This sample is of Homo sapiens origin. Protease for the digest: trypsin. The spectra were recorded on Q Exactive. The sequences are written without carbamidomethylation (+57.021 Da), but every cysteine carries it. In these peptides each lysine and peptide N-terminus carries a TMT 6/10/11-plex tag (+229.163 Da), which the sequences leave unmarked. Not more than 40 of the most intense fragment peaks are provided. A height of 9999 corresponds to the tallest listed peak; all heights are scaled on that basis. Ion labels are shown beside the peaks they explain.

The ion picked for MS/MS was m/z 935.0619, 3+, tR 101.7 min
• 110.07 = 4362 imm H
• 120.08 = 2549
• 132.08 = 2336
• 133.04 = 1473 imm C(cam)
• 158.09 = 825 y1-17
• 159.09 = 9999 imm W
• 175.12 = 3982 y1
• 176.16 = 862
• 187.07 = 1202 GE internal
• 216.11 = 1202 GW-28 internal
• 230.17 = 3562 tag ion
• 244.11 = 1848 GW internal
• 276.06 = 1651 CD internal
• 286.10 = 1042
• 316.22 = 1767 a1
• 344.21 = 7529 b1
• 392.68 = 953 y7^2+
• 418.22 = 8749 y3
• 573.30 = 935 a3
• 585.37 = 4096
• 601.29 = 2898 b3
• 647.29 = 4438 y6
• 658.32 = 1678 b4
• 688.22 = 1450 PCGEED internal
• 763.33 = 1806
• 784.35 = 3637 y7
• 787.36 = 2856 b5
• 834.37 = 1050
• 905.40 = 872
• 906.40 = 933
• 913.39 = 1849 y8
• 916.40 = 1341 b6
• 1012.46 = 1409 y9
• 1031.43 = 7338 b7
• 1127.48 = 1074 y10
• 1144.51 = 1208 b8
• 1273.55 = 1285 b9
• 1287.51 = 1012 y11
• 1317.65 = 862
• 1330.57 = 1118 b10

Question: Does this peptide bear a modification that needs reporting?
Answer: The answer is no.

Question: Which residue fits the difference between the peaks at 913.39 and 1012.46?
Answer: The gap is 99.07, which matches valine (V), residue mass 99.07.

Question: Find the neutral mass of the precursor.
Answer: First m/z − 1.00728, then × 3: 2802.164 Da.

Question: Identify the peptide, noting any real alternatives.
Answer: NPCGEEDLEGWCDVEHGGDGWR (prob. 0.99)

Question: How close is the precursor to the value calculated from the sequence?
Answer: Since the calculated m/z is 935.0607, the error works out to +1.3 ppm.

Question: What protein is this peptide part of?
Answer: F-box only protein 2 (FBXO2, Q9UK22), residues 126 to 147.

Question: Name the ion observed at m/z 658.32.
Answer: m/z 658.32 = b4; the first 4 residues (NPCG), charge 1+.

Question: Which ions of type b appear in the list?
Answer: b1, b3, b4, b5, b6, b7, b8, b9 and b10.